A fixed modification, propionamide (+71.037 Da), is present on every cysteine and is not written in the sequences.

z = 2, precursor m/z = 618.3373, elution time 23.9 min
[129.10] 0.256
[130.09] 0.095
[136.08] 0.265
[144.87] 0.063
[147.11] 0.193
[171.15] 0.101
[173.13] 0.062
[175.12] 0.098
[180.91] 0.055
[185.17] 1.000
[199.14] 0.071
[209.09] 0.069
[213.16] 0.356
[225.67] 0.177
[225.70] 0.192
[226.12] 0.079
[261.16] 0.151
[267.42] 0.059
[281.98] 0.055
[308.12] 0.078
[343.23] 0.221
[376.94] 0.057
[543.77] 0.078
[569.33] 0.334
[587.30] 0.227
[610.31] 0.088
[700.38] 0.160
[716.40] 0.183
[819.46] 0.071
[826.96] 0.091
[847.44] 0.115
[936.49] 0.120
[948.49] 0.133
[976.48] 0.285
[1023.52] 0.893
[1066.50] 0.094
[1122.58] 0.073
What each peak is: {"129.10": "y1-H2O+", "130.09": "y1-NH3+", "136.08": "immonium Y", "147.11": "y1+", "185.17": "a2+", "213.16": "b2+", "308.12": "internal SGY", "343.23": "y3+", "569.33": "y5+", "716.40": "y6+", "936.49": "y8+", "1023.52": "y9+", "1122.58": "y10+"}
Candidates, best first:
1. LVSGYFPEPVK: 99%
PTMs: none
Molecular formula: C60H90N12O16
Theoretical neutral mass: 1234.6598 Da
Mass error: +0.2 ppm
Share of listed intensity explained: 61%
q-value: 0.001
Termini: one end was not made by the enzyme
Order not fixed by the main ion series: G4-Y5, P7-E8, P9-V10

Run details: Digest: trypsin. The measurements used Orbitrap Exploris 240 as the mass spectrometer and HCD for fragmentation.